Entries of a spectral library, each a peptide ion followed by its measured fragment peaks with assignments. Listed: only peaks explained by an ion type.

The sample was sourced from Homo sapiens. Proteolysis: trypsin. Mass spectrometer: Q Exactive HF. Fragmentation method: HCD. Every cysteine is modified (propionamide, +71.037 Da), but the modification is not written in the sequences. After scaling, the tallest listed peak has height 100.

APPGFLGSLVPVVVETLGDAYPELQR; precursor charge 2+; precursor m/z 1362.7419
399.204 8 internal-PPGF
442.246 6 a5
470.241 9 b5
512.286 12 internal-PPGFL
555.328 7 a6
569.306 6 internal-PPGFLG
583.328 18 b6
640.341 7 b7
642.356 20 y5
709.366 5 b8-H2O
727.380 9 b8
822.451 11 b9-H2O
840.465 26 b9
876.458 36 y7
921.519 13 b10-H2O
939.532 61 b10
1048.506 8 y9
1262.652 7 y11
1354.220 6 prec-NH3^2
1391.703 10 y12
1490.758 12 y13
1491.756 16 y13 13C
1589.812 11 y14
1590.828 14 y14 13C
1785.964 100 y16
2142.166 8 y20
ID confidence: 0.99

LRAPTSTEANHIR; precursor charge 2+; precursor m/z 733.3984
102.055 19 imm E
110.072 46 imm H
175.119 100 y1
253.167 25 b2-NH3
270.193 21 b2
288.204 25 y2
563.286 16 y10^2
589.803 23 b11^2
610.347 14 y5
724.892 90 prec-NH3^2
927.460 13 y8
1041.552 15 b10
1125.570 32 y10
1196.604 34 y11
1291.677 13 b12
ID confidence: 0.99

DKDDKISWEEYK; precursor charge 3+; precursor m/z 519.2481
129.102 100 y1-H2O
130.087 21 y1-NH3
136.076 26 imm Y
147.113 33 y1
159.092 11 imm W
226.119 17 b2-H2O
244.129 6 b2
310.177 25 y2
359.160 8 b3
421.204 5 y3-H2O
439.224 5 y3
472.243 5 internal-DDKI
474.187 8 b4
513.577 5 prec-NH3^3
550.254 7 y4-H2O
568.259 15 y4
584.269 5 b5-H2O
602.281 22 b5
656.811 9 y10^2
754.344 10 y5
841.373 39 y6
954.463 10 y7
ID confidence: 0.99